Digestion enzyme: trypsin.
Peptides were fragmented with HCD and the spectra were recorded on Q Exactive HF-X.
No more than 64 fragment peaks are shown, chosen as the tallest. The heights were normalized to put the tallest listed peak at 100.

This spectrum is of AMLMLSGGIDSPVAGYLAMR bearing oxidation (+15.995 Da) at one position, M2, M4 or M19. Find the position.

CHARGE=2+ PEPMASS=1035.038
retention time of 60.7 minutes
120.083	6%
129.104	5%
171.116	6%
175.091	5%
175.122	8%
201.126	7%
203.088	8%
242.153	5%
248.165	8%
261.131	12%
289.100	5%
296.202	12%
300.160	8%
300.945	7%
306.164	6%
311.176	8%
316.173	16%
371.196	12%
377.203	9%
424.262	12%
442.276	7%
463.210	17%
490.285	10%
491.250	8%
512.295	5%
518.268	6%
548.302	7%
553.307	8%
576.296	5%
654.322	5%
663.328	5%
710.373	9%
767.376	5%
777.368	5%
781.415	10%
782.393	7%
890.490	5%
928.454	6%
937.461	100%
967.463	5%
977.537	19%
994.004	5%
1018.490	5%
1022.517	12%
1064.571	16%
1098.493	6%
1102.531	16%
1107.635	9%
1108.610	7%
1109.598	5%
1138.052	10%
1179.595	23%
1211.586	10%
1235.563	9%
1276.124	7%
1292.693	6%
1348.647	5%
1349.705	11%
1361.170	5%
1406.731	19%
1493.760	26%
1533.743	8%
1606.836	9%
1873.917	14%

AMLM(ox)LSGGIDSPVAGYLAMR, modified at M4. The evidence from b2 at 203.088 and b3 at 316.173 fits M4 and not M2. The fragment evidence, y9 at 977.537, y11 at 1179.595 and y15 at 1493.760, agrees with M4 but not with M19.

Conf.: 90%
Annotation:
  1493.760 y15
  1179.595 y11
  977.537 y9
  1406.731 y14
  463.210 b4
  1064.571 y10
  316.173 b3
  1349.705 y13
  781.415 y7
  490.285 y4
  710.373 y6
  1606.836 y16
  377.203 y3
  203.088 b2
  175.122 y1
  548.302 a5
  1292.693 y12
  306.164 y2
  576.296 b5
  663.328 b6
  777.368 b8
  512.295 b5-CH4SO
  175.091 a2